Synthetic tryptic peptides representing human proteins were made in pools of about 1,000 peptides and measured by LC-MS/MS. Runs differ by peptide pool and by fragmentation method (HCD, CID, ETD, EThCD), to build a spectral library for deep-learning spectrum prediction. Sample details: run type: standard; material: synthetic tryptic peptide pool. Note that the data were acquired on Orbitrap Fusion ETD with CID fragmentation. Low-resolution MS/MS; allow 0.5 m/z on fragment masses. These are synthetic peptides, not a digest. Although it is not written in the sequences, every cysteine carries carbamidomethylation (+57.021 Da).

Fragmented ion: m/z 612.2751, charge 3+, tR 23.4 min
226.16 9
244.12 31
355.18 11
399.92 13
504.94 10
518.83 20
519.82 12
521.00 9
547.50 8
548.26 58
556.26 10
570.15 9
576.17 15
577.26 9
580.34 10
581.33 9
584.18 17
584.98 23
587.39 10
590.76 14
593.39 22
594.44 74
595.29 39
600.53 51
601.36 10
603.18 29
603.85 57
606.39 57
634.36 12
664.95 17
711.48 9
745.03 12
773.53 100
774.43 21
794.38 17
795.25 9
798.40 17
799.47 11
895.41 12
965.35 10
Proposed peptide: CEGCGKTFTCSSTLVK (99%)
Mods: only the fixed ones; Formula: C74H123N21O27S3; Monoisotopic mass: 1833.8059 Da; Precursor mass error: -1.3 ppm; Intensity explained: 26%; Measured neutral mass: 1833.803 Da; Residues whose order the peaks leave open: C1-E2, G5-F8, S12-K16
Ion assignments: 773.53: y14++ | 606.39: prec-H2O+++ | 664.95: y12++ | 794.38: y7 | 745.03: y13++ | 895.41: y8 | 634.36: y6 | 547.50: y5